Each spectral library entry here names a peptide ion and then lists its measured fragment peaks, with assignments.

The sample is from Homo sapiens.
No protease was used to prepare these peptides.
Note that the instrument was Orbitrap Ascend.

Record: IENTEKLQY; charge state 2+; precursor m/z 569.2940
[
110.0714  10%
120.0809  19%
123.2720  2%
129.1022  10%
131.0815  2%
136.0758  26% (Imm-Y)
147.0442  3%
155.0818  2%
165.0549  17%
166.7500  2%
176.0902  2%
181.0609  2%
182.0815  33% (y1)
183.1488  2%
187.1086  2%
188.0711  4%
189.0874  2%
197.1290  2%
212.1412  2%
213.0873  3%
215.1393  23% (a2)
216.0982  4%
217.0823  4%
221.0924  11%
227.2434  2%
231.0981  7%
235.1088  4%
240.1344  2%
241.0822  5%
243.1340  14% (b2)
247.1095  3%
249.0979  3%
251.1504  4%
259.0931  3%
270.1091  4%
271.1406  3%
288.6375  2%
292.1300  4% (y2-H2O)
292.1499  2%
293.1134  3% (y2-NH3)
308.1247  5%
329.1501  9%
335.6880  6%
336.1563  6%
348.1048  3%
349.1657  3%
349.6839  3%
350.1463  4%
378.1412  20%
382.2097  3% (y6-H2O^2+)
396.1509  11%
399.2354  5%
405.1943  4%
417.1292  4%
420.2274  2%
424.2213  3%
433.2091  8%
439.2611  2%
447.2150  4%
460.7191  2%
460.7615  2%
463.2309  4%
464.7297  6%
478.7292  4%
487.7747  3%
491.2260  6%
495.7380  5%
509.2354  5%
524.3190  2%
530.2609  18%
551.2526  3%
551.3260  5% (y4)
552.3140  6%
559.7921  4%
561.2999  4%
586.3204  7%
619.3196  4%
619.8839  3%
629.2928  15%
659.9988  3%
680.3519  3% (y5)
697.3586  7% (b6-H2O)
714.3777  6%
742.3781  19%
752.2766  6%
791.3696  31%
809.3790  13%
826.6677  3%
827.4080  3%
828.4438  7% (b7)
840.5792  3%
878.4308  6% (y7-NH3)
879.4301  65%
895.4496  17% (y7)
910.4420  49%
938.4396  36%
956.4407  6%
1024.4958  8% (y8)
1073.5090  7%
1119.5077  100%
]
Confidence: 0.99

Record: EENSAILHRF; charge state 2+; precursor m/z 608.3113
[
120.0811  8% (Imm-F)
129.1025  16%
132.1023  4%
133.0864  6%
136.0759  17%
138.0553  3%
149.0451  6%
171.1137  3%
173.0923  6%
181.0613  5%
182.0816  6%
186.0879  3%
187.1082  5%
188.0711  4%
200.1402  4%
201.0873  7%
201.1236  4%
205.0979  10%
216.0978  14%
222.0855  9%
225.0436  7%
226.0834  4%
228.1349  4%
229.1195  4%
231.1709  4%
241.0828  6% (b2-H2O)
242.1499  4%
246.1457  8%
249.1600  4%
259.0930  3% (b2)
276.1349  13%
277.1557  4%
281.0512  5%
297.1201  4%
320.1626  4%
322.1393  5%
322.1879  6% (y2)
347.2084  9%
355.1261  5% (b3-H2O)
375.2044  12%
390.2238  6%
407.9937  4%
414.2002  4%
424.1460  8%
441.1579  13%
443.1587  3%
444.2704  6%
458.2250  5%
459.2468  22% (y3)
460.2914  6%
461.2939  15%
479.2671  7% (y8^2+)
483.7491  4%
488.2873  4%
489.2903  18%
492.7520  3%
495.1809  5%
506.7542  5%
510.0279  4%
510.1767  5%
513.1964  8% (b5-H2O)
527.1826  4%
534.7799  5% (y9-H2O^2+)
551.7460  4%
553.2689  16%
572.3306  32% (y4)
590.1564  3%
590.2964  4%
590.3494  4%
590.7921  7%
626.2789  5% (b6-H2O)
638.3157  6%
655.3427  8%
684.2330  3%
685.4133  27% (y5)
695.4152  23%
714.4551  4%
751.4048  25%
756.4534  19% (y6)
780.3677  3%
809.3834  5%
843.4849  13% (y7)
865.3833  4%
868.4811  6%
889.4499  4%
893.4489  4%
953.4723  4%
955.4003  4%
957.5253  18% (y8)
970.4732  4%
972.4459  6%
984.5051  31%
984.9265  4%
999.5723  5%
1012.5065  9%
1050.5371  10% (b9)
1144.7959  4%
1197.6083  61%
1215.4047  8%
1215.6102  100% (precursor)
]
Confidence: 0.99

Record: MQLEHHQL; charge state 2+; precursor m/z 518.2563
[
110.0714  4% (Imm-H)
120.0810  1%
121.0650  1%
129.0662  1%
129.1024  4%
136.0760  3%
149.0745  7%
182.0814  2%
186.1245  1%
197.1290  1%
203.1181  1%
239.1063  3%
242.1502  8% (y2-H2O)
243.0800  9% (b2-NH3)
243.1342  5% (y2-NH3)
249.0984  1%
251.1219  1%
260.1067  25% (b2)
260.1608  2% (y2)
266.1248  3% (int. HQ)
275.1256  4% (int. HH)
284.1360  1%
293.1140  2%
362.1821  3%
369.6359  1%
373.1911  4% (b3)
376.1619  2%
380.1936  4% (y3-NH3)
386.1566  1% (int. EHH-H2O)
388.7070  3% (y6^2+)
397.2203  14% (y3)
398.2766  1%
404.1686  2% (int. EHH)
443.7318  5% (y7-H2O^2+)
444.1562  1%
445.6502  2%
451.1679  1%
460.2827  1%
467.6616  2%
489.2574  2%
495.7490  1%
501.2384  2%
509.2535  2% (precursor-H2O^2+)
532.2278  1% (int. EHHQ)
534.2786  13% (y4)
604.2563  2%
628.2850  4%
639.2896  3% (b5)
645.3110  15% (y5-H2O)
663.3220  12% (y5)
741.3090  1%
745.3246  3%
748.3578  4%
755.3675  3%
756.3463  2%
757.4251  1%
758.3936  2% (y6-H2O)
759.3856  4% (y6-NH3)
776.4139  45% (y6)
779.4078  3%
793.3763  6%
855.2548  1%
858.4121  3%
869.3684  5%
869.4336  2%
876.4148  7%
886.4525  2% (y7-H2O)
887.4417  23% (y7-NH3)
904.4009  16%
904.4695  12% (y7)
915.4359  1%
922.4243  16%
983.4431  4%
1000.4668  17%
1018.4795  11%
1035.5034  100% (precursor)
]
Confidence: 0.99

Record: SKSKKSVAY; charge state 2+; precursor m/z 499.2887
[
129.1023  13%
136.0758  1% (Imm-Y)
165.0549  1%
182.0813  4% (y1)
198.1241  2% (b2-H2O)
216.1343  6% (b2)
253.1183  4% (y2)
399.7469  2% (b8-H2O^2+)
431.2625  1% (b4)
455.7722  1% (y8^2+)
530.3317  2%
567.3140  2% (y5)
601.3671  6%
695.4120  1% (y6)
745.4573  4% (b7)
782.4408  15% (y7)
788.4987  3% (a8)
816.4957  17% (b8)
834.5076  3%
979.5546  6%
997.5693  100% (precursor)
]
Confidence: 0.99

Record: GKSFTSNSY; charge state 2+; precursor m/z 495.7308
[
119.0493  8%
120.0808  8% (Imm-F)
123.0441  9%
129.1023  73%
136.0758  75% (Imm-Y)
141.1024  4%
147.0442  9%
156.0770  4%
157.0609  5%
159.0919  5%
165.0548  67%
167.0454  4%
169.0975  6% (b2-NH3)
174.0879  5% (int. SN-CO)
182.0814  100% (y1)
184.0729  5% (int. SN-H2O)
185.0561  5%
186.1239  51% (b2)
189.0872  4% (int. TS)
198.0766  7%
202.0822  19% (int. SN)
207.1130  17% (int. SF-CO)
216.1348  4% (int. KS)
223.1078  15%
225.1357  4%
235.1081  5% (int. SF)
244.0931  5%
251.1029  25% (y2-H2O)
255.1455  10% (b3-H2O)
269.1133  62% (y2)
271.1042  4% (int. SNS-H2O)
272.0882  4%
273.1558  8% (b3)
289.1146  12% (int. SNS)
303.1306  4% (int. TSN)
320.1247  9%
336.1555  9% (int. SFT)
348.1201  4%
365.1452  12% (y3-H2O)
366.1297  9% (y3-NH3)
370.1725  4%
372.1511  4%
373.1870  5%
383.1565  5% (y3)
390.1620  12% (int. TSNS)
391.1968  8%
392.2299  5% (a4)
395.7330  4%
402.2125  6% (b4-H2O)
407.1563  9%
417.0509  4%
420.2246  26% (b4)
435.1499  12%
452.1783  7% (y4-H2O)
453.1609  8% (y4-NH3)
463.7811  9%
464.2733  28%
469.2078  4%
474.2321  5%
493.2758  4% (a5)
503.2617  24% (b5-H2O)
508.2057  5%
521.2717  21% (b5)
536.1991  4%
537.2314  5%
553.2260  6% (y5-H2O)
554.2089  22% (y5-NH3)
572.2834  5%
590.2939  11% (b6-H2O)
606.2534  5%
608.3049  12% (b6)
624.2639  13%
625.3311  5%
687.3110  16%
704.3324  7% (b7-H2O)
705.3234  14% (b7-NH3)
713.3796  4%
722.3474  48% (b7)
746.3577  7%
747.3990  5%
748.4055  20%
753.3014  5%
756.3355  7%
764.3600  4%
770.3057  6%
773.3578  10%
774.3486  33%
781.3834  5% (a8)
787.3259  6% (y7-H2O)
788.3146  8% (y7-NH3)
791.3685  38% (b8-H2O)
792.3594  27% (b8-NH3)
809.3804  71% (b8)
876.4614  12%
909.4115  15%
927.4210  41%
954.4319  7%
971.5349  11%
972.4457  17%
973.4313  7%
]
Confidence: 0.99